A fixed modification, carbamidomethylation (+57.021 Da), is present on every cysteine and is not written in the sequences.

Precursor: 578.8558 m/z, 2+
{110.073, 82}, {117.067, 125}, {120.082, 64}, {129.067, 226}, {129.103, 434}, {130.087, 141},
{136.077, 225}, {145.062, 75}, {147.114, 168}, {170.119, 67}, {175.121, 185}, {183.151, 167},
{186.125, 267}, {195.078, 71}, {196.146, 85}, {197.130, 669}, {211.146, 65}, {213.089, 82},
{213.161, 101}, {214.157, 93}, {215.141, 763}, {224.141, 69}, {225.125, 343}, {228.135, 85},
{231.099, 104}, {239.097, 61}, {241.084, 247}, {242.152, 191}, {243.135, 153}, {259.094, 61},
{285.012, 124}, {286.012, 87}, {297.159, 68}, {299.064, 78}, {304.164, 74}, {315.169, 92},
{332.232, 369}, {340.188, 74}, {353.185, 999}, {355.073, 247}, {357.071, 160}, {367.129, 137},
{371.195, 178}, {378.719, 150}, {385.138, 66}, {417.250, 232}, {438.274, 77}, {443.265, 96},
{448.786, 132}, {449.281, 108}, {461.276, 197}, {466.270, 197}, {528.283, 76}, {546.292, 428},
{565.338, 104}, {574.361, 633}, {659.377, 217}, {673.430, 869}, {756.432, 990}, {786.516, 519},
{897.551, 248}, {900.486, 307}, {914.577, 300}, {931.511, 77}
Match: EIQIVLEGKK (99%)
Calculated mass: 1155.6863 Da; Explained intensity: 55%; Backbone bonds with an ion: 7 of 9; Source protein: ATP-dependent zinc metalloprotease YME1L1 (YME1L1, Q96TA2); Species: Homo sapiens
Peak labels:
* 353.185 = b3-H2O
* 673.430 = y6
* 215.141 = a2
* 574.361 = y5
* 786.516 = y7
* 129.103 = y1-H2O
* 332.232 = y3
* 225.125 = b2-H2O
* 914.577 = y8
* 186.125 = internal-GK
* 897.551 = y8-NH3
* 466.270 = b4-H2O
* 461.276 = y4
* 242.152 = internal-IQ
* 371.195 = b3
* 147.114 = y1
* 243.135 = b2
* 130.087 = y1-NH3
* 448.786 = y8-H2O^2
* 449.281 = y8-NH3^2
* 565.338 = b5-H2O
* 213.161 = internal-IV
* 443.265 = y4-H2O
* 214.157 = internal-IQ-CO
* 315.169 = internal-EGK
* 297.159 = internal-EGK-H2O

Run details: The origin of the sample is Homo sapiens. Peptides were produced with trypsin as the protease. Fragmentation = HCD.